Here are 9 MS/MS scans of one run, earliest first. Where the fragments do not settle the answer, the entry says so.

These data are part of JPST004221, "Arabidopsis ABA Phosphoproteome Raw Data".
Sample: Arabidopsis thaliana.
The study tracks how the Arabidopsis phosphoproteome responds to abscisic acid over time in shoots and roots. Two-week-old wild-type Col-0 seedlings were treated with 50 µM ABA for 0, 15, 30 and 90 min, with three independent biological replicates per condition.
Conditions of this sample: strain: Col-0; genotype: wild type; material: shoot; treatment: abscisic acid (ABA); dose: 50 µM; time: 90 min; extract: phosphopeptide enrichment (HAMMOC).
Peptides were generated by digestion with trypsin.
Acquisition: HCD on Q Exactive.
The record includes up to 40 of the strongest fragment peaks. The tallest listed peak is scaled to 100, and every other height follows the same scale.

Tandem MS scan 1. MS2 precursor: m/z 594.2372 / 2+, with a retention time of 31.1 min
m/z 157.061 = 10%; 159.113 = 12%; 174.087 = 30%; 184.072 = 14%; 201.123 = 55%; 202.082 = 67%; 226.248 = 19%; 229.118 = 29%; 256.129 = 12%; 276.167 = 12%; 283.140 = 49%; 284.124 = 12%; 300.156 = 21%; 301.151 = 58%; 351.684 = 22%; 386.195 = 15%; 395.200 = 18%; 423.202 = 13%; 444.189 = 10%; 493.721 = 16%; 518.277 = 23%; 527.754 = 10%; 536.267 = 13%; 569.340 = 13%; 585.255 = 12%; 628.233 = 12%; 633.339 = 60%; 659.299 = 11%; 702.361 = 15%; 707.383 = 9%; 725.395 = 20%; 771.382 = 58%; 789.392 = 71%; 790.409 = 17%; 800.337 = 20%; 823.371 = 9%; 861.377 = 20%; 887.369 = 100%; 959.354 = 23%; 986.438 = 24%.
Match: DIAMEGGS(+79.97)AEK
Chance of being right: 90%
Fragment annotation: 201.12 a2; 229.12 b2; 300.16 b3; 628.23 y6; 659.30 y7-H3PO4; 861.38 y9-H3PO4; 959.35 y9

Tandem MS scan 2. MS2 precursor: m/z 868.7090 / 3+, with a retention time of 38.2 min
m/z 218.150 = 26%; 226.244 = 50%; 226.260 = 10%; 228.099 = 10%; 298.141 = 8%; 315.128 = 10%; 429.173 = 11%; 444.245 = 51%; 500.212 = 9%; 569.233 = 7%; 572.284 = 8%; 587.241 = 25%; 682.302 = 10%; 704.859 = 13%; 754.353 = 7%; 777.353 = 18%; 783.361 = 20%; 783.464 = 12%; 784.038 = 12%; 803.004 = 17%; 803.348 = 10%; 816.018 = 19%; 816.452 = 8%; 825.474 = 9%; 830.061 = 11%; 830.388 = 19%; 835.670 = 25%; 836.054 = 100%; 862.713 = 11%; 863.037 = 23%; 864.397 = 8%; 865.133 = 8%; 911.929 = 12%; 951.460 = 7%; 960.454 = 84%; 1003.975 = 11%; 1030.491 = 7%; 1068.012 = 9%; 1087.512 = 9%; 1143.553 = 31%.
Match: S(+79.97)ASSGGASPPSDDHKPDDTASIPEAK
Chance of being right: 40%
Other contenders: SAS(+79.97)SGGASPPSDDHKPDDTASIPEAK (prob. 20%); SASS(+79.97)GGASPPSDDHKPDDTASIPEAK (prob. 15%); SASSGGAS(+79.97)PPSDDHKPDDTASIPEAK (prob. 10%)
The doubt is over which residue is modified.
Fragment annotation under the best match: 218.15 y2; 228.10 b3-H3PO4; 298.14 int PEA; 315.13 b4-H3PO4; 429.17 b6-H3PO4; 444.25 y4; 500.21 b7-H3PO4; 572.28 y11++; 587.24 b8-H3PO4; 682.30 b15-H3PO4++; 704.86 y13++; 816.45 y8; 836.05 precursor-H3PO4+++; 862.71 precursor-H2O+++; 863.04 precursor-NH3+++; 911.93 y17++; 951.46 y18-H2O++; 960.45 y18++; 1003.98 y19++; 1030.49 y20-H2O++; 1068.01 y21++; 1087.51 y22-H2O++; 1143.55 y11

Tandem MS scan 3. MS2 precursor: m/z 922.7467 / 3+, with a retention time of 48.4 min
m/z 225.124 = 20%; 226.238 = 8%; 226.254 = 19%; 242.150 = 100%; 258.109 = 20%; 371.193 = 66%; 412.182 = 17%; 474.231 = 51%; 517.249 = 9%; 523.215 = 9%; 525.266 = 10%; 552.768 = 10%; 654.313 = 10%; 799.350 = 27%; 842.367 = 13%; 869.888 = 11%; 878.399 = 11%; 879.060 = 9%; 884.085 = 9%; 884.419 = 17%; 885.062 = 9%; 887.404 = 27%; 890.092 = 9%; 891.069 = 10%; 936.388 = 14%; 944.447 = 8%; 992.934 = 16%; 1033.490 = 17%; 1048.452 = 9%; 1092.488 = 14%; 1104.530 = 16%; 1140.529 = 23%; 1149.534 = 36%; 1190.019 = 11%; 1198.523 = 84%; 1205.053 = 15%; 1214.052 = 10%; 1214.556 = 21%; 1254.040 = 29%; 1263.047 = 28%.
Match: IQEPDAQISS(+79.97)ENGNVASENTKPSDR
Chance of being right: 45%
Other contenders: IQEPDAQIS(+79.97)SENGNVASENTKPSDR (prob. 40%)
The doubt is over which residue is modified.
Fragment annotation under the best match: 225.12 b2-NH3; 242.15 b2; 258.11 int QE; 371.19 b3; 412.18 int PDAQ; 474.23 y4; 517.25 y9++; 525.27 int PDAQI; 552.77 y10++; 654.31 b6; 799.35 y22+++; 842.37 y23+++; 887.40 y17-H3PO4++; 890.09 precursor-H3PO4+++; 936.39 y17++; 992.93 y18++; 1033.49 y9; 1048.45 y19-NH3++; 1092.49 y20++; 1104.53 y10; 1149.53 y22-H3PO4++; 1190.02 y22-NH3++; 1198.52 y22++; 1214.05 y23-H3PO4++; 1214.56 y23-H3PO4++ isotope; 1254.04 y23-H2O++; 1263.05 y23++

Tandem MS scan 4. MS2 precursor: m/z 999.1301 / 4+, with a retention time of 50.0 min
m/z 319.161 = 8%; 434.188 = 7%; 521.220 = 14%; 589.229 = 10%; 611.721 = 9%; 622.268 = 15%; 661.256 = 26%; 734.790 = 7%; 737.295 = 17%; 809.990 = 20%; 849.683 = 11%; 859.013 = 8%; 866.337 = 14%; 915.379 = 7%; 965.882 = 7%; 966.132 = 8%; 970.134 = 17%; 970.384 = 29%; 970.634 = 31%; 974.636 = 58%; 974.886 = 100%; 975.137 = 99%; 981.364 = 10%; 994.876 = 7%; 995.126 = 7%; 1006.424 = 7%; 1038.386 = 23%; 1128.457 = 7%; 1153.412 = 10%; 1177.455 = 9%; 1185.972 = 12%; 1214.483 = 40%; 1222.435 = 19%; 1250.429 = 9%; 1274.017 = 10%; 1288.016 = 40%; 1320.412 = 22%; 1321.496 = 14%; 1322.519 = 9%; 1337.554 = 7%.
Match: ADDQENHEHTPITAHEADEDDGFVS(+79.97)DGDEDTSDDGK
Chance of being right: 90%
Fragment annotation: 319.16 y3; 434.19 y4; 521.22 y5; 589.23 b10++; 611.72 y12-H3PO4++; 622.27 y6; 661.26 y13-H3PO4++; 734.79 y14-H3PO4++; 737.30 y7; 809.99 b22+++; 859.01 b23+++; 866.34 y8; 974.64 precursor-H3PO4++++; 974.89 precursor-H3PO4++++ isotope; 975.14 precursor-H3PO4++++ 2nd isotope; 981.36 y9; 994.88 precursor-NH3++++; 995.13 precursor-NH3++++ isotope; 1006.42 b18++; 1038.39 y10; 1128.46 b20++; 1153.41 y11; 1177.46 b10; 1185.97 b21++; 1214.48 b22++; 1222.44 y12-H3PO4; 1288.02 b23++; 1320.41 y12; 1321.50 y13-H3PO4; 1337.55 b24++

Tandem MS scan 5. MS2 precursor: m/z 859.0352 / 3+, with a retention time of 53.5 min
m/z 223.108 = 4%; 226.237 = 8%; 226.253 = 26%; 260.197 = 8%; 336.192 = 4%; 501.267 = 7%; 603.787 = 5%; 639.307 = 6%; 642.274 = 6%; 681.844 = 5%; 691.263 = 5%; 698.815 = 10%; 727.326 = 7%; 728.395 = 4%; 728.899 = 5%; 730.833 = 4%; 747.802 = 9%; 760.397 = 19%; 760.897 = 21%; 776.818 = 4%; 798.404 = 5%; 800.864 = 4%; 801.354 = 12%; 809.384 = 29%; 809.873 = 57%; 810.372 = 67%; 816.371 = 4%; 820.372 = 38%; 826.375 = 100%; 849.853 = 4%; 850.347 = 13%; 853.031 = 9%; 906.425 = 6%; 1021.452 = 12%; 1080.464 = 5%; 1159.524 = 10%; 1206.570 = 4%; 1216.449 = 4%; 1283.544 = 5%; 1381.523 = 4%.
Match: S(+79.97)SSVDREDVGGEAGKDAEMGEELK
Chance of being right: 65%
Other contenders: SS(+79.97)SVDREDVGGEAGKDAEMGEELK (prob. 15%); SSS(+79.97)VDREDVGGEAGKDAEMGEELK (prob. 10%)
The doubt is over which residue is modified.
Fragment annotation under the best match: 260.20 y2; 603.79 y11++; 639.31 y12++; 826.38 precursor-H3PO4+++; 853.03 precursor-H2O+++; 906.43 y8; 1021.45 y9; 1206.57 y11

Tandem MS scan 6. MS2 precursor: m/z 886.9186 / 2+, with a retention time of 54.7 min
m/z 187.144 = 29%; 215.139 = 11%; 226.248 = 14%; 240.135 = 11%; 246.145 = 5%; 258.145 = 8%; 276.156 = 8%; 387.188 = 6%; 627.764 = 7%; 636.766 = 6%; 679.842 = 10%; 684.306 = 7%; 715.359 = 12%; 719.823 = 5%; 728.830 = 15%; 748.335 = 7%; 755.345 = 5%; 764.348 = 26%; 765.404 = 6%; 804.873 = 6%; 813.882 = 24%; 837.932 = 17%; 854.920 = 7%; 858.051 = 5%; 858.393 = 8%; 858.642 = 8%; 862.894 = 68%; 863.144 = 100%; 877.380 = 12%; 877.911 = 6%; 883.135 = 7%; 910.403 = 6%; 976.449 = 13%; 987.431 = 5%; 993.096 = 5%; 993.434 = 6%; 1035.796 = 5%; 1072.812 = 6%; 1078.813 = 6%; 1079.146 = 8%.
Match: RSKS(+79.97)ELEGM(+15.99)ASIAAVGA
Chance of being right: 40%
Other contenders: RS(+79.97)KSELEGM(+15.99)ASIAAVGA (prob. 30%); RSKSELEGM(+15.99)AS(+79.97)IAAVGA (prob. 20%)
The doubt is over which residue is modified.
Fragment annotation under the best match: 246.15 y3; 627.76 b11-H2O++; 636.77 b11++; 679.84 b13-H3PO4++; 684.31 b12-H2O++; 715.36 b14-H3PO4++; 719.82 b13-H2O++; 728.83 b13++; 755.35 b14-H2O++; 764.35 b14++; 804.87 b15-H2O++; 813.88 b15++; 837.93 precursor-H3PO4++; 854.92 precursor-CH4SO++; 877.91 precursor-H2O++; 910.40 b7

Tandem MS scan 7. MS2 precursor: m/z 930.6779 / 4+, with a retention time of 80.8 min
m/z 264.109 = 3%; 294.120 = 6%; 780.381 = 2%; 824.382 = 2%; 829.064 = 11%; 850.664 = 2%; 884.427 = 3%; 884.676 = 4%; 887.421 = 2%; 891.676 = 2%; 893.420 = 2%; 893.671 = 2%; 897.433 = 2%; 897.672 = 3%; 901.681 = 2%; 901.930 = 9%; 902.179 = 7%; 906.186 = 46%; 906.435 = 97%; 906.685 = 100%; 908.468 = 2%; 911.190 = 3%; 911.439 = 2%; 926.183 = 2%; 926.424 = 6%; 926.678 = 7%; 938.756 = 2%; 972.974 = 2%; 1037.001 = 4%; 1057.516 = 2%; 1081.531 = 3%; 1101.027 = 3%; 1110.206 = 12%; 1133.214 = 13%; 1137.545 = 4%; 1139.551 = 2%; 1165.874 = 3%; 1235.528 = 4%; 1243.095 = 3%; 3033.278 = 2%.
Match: S(+79.97)HSSAGFRPLDFHQQQQRPHFEDQFSQLER
Chance of being right: 40%
Other contenders: SHS(+79.97)SAGFRPLDFHQQQQRPHFEDQFSQLER (prob. 15%); SHSS(+79.97)AGFRPLDFHQQQQRPHFEDQFSQLER (prob. 5%); another sequence or form (prob. 40%)
The doubt is over which residue is modified.
Fragment annotation under the best match: 294.12 b3-H3PO4; 829.06 y19+++; 906.19 precursor-H3PO4++++; 906.44 precursor-H3PO4++++ isotope; 906.69 precursor-H3PO4++++ 2nd isotope; 926.18 precursor-H2O++++; 926.42 precursor-NH3++++; 926.68 precursor-NH3++++ isotope; 972.97 y15++; 1037.00 y16++; 1057.52 y25+++; 1101.03 y17++; 1110.21 y27+++; 1137.55 b11-H3PO4; 1235.53 b11; 1243.10 y19++

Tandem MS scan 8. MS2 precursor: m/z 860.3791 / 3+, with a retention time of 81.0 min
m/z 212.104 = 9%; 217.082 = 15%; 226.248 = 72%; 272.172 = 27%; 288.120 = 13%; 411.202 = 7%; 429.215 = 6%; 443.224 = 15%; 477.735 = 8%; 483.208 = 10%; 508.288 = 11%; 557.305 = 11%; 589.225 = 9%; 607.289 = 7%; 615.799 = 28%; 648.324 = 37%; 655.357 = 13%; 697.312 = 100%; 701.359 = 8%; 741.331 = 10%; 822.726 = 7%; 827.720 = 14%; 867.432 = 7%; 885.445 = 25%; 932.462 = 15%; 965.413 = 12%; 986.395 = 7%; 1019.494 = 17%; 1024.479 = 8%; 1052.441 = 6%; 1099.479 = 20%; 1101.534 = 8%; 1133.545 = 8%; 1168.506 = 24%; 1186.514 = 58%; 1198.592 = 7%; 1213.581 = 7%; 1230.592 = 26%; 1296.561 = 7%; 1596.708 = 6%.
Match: TDAFGDNHQLSPPFS(+79.97)PSGSPSTPR
Chance of being right: 80%
Other contenders: TDAFGDNHQLSPPFSPS(+79.97)GSPSTPR (prob. 15%)
The doubt is over which residue is modified.
Fragment annotation under the best match: 217.08 b2; 272.17 y2; 288.12 b3; 429.22 int SPPF; 443.22 y9++; 477.74 y10-H3PO4++; 557.31 y5; 589.23 b6-H2O; 648.32 y13-H3PO4++; 697.31 y13++; 701.36 y7; 827.72 precursor-H3PO4+++; 867.43 y9-H2O; 885.45 y9; 986.40 b9; 1052.44 y10; 1099.48 b10; 1101.53 y11-H3PO4; 1168.51 b11-H2O; 1186.51 b11; 1198.59 y12-H3PO4; 1296.56 y12; 1596.71 b15-H3PO4

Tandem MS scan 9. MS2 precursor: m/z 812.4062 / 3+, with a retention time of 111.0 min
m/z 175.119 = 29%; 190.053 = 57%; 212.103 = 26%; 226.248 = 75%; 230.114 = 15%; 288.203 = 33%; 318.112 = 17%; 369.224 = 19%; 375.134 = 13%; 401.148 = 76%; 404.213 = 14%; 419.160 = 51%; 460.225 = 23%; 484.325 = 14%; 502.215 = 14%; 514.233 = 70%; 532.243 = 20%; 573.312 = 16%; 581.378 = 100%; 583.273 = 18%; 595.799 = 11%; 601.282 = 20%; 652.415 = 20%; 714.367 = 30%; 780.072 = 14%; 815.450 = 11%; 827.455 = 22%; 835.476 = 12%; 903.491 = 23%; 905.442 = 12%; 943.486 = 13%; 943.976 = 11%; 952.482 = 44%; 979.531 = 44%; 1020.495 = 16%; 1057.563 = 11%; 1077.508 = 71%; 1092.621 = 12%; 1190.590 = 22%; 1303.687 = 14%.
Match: (+42.01)-M(+15.99)QTLPSSETVLLGSNS(+79.97)APPVLR
Chance of being right: 95%
Fragment annotation: 175.12 y1; 190.05 b1; 212.10 int QT-H2O; 230.11 int QT; 288.20 y2; 318.11 b2; 401.15 b3-H2O; 419.16 b3; 484.33 y4; 502.22 int PSSET; 514.23 b4-H2O; 532.24 b4; 581.38 y5; 595.80 y11++; 601.28 int PSSETV; 652.42 y6; 835.48 y8-H3PO4; 903.49 y18-H3PO4++; 943.98 y18-NH3++; 952.48 y18++; 979.53 y10-H3PO4; 1020.50 y9; 1077.51 y10; 1092.62 y11-H3PO4; 1190.59 y11; 1303.69 y12